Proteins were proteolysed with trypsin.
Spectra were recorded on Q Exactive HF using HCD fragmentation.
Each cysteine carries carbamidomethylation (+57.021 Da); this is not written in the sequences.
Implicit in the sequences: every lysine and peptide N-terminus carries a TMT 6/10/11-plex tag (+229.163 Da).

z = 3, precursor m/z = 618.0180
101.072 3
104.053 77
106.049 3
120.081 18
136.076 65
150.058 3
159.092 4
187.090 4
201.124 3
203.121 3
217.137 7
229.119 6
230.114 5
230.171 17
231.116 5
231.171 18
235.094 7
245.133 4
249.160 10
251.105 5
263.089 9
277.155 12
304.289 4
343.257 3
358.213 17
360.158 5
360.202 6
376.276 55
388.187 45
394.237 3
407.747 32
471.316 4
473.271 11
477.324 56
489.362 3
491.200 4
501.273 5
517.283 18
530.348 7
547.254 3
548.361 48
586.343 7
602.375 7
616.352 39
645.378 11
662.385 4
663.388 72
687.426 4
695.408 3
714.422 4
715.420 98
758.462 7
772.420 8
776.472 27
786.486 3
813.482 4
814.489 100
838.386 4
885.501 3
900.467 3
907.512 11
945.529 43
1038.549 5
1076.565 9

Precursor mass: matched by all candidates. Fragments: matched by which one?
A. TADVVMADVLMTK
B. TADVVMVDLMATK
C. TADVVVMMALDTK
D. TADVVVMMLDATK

TADVVVMMLDATK, choice D.

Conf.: almost certain
Identified fragments: b6 (814.489), b5 (715.420), imm M (104.053), y4 (663.388), y2 (477.324), y1 (376.276), y3 (548.361), b7 (945.529), b4 (616.352), y5 (776.472), b3 (517.283), intact tag (230.171), y6 (907.512), y4-H2O (645.378), b8 (1076.565), int. MM (263.089), int. ML-CO (217.137), y3-H2O (530.348), int. MM-CO (235.094), y5-H2O (758.462), int. LD (229.119), int. MLD (360.158), y7 (1038.549), int. VM (231.116), int. ML (245.133), int. MMLD (491.200), a5 (687.426), int. LD-CO (201.124), int. VM-CO (203.121)